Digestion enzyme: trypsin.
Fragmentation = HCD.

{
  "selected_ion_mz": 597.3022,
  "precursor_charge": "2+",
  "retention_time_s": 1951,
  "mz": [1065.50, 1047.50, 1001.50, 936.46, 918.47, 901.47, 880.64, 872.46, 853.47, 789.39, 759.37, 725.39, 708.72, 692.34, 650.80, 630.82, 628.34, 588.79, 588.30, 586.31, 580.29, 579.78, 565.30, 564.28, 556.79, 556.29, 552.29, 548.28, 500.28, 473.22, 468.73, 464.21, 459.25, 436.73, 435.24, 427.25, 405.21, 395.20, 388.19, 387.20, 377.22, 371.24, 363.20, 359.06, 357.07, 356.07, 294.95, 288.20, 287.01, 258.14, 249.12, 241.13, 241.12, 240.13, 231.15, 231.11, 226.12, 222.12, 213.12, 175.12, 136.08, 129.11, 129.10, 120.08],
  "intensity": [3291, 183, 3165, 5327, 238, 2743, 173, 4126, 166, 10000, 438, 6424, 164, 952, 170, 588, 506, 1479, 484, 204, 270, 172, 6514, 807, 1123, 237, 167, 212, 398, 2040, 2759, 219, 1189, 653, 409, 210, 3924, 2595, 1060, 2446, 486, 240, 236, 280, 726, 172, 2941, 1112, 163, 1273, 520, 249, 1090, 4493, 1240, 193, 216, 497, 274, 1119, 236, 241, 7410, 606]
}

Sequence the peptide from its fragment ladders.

Precursor (2+) at m/z 597.3022: neutral mass 1192.590 Da.

The y ions, taken from the C-terminus, build up from water plus a proton (19.018):
y1 175.12: +156.10 = R
y2 288.20: +113.08 = L/I
y3 435.24: +147.04 = M(+15.99)
y4 564.28: +129.04 = E
y5 692.34: +128.06 = Q
y6 789.39: +97.05 = P
y7 936.46: +147.07 = F
y8 1065.50: +129.04 = E
Step from the final y ion to the whole peptide (MH+): 128.10 = K

b ladder, starting at 1.007 for a proton, read from the N-terminus:
b2 258.14: +257.13 = maybe A + W, or E + K, or R + T; order not shown
b3 405.21: +147.07 = F
b ion 759.37: +354.16 = a gap, left open
From the end of the b ladder to the whole peptide (MH+, less water): 416.22 = a gap, left open

Matched peptide: KEFPQEM[Oxidation]LR. Calculated mass: 1192.591 Da. Note that the steps do not separate L from I.

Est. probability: 99%
Explained peaks: y1 +R at 175.12 | y2 +L at 288.20 | y3 +M[Oxidation] at 435.24 | y4 +E at 564.28 | y5 +Q at 692.34 | y6 +P at 789.39 | y6 2+ at 395.20 | y7 +F at 936.46 | y7 2+ at 468.73 | y8 +E at 1065.50 | b2 +KE at 258.14 | b3 +F at 405.21 | b6 +PQE at 759.37 | y3-CH4SO at 371.24 | y4-CH4SO at 500.28 | y5-CH4SO at 628.34 | y6-CH4SO at 725.39 | y6-CH4SO 2+ at 363.20 | y7-CH4SO at 872.46 | y7-CH4SO 2+ at 436.73 | y8-CH4SO at 1001.50 | y8-H2O at 1047.50 | b2-H2O at 240.13 | b2-NH3 at 241.12 | b3-H2O at 387.20 | b3-NH3 at 388.19 | a3 at 377.22 | prec-CH4SO 2+ at 565.30 | prec-H2O 2+ at 588.30 | prec-NH3 2+ at 588.79 | internal-PQ at 226.12 | imm F at 120.08 | imm R at 129.11